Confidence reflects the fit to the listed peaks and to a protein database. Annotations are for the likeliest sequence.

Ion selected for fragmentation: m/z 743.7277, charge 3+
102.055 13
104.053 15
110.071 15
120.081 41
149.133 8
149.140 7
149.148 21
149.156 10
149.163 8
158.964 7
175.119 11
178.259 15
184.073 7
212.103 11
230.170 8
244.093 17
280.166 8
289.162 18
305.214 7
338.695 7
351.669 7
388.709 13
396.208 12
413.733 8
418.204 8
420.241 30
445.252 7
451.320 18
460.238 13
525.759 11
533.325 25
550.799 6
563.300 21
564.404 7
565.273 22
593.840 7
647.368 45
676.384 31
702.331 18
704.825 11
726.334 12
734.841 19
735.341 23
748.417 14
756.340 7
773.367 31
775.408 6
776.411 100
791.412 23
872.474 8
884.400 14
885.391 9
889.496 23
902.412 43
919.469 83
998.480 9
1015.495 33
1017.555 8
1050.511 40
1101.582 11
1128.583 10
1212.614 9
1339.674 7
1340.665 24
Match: no confident match
Precursor neutral mass: 2228.161 Da

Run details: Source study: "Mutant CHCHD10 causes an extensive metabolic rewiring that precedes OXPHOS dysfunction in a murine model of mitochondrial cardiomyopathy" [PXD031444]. The biological source of the sample is Mus musculus. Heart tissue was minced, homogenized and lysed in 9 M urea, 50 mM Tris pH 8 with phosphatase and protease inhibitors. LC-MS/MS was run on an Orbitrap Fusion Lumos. Sample details: material: heart. Enzyme: trypsin. Spectra were recorded on Orbitrap Fusion Lumos using HCD fragmentation.